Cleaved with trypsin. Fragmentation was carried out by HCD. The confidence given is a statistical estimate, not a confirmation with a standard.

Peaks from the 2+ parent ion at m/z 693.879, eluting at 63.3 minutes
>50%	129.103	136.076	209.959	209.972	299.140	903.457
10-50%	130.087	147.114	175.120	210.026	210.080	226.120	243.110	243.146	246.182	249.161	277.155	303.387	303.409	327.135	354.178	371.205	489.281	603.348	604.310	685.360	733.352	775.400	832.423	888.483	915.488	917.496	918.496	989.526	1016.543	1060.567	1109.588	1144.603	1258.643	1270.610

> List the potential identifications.
KNQIAVEDNSLR [0.90]

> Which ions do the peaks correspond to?
- 175.120: y1
- 226.120: b2-NH3
- 243.146: b2
- 354.178: b3-NH3
- 371.205: b3
- 489.281: y4
- 604.310: y5
- 685.360: p-NH3^2+
- 733.352: y6
- 832.423: y7
- 903.457: y8
- 1016.543: y9
- 1144.603: y10
- 1258.643: y11
Probable co-eluting peptide: YYATLGDNKDVK, charge 2, m/z 693.85; its peaks: y1 147.114, y2 246.182, b2 327.135, y5 603.348, y7 775.400, y8 888.483, y9 989.526, y10 1060.567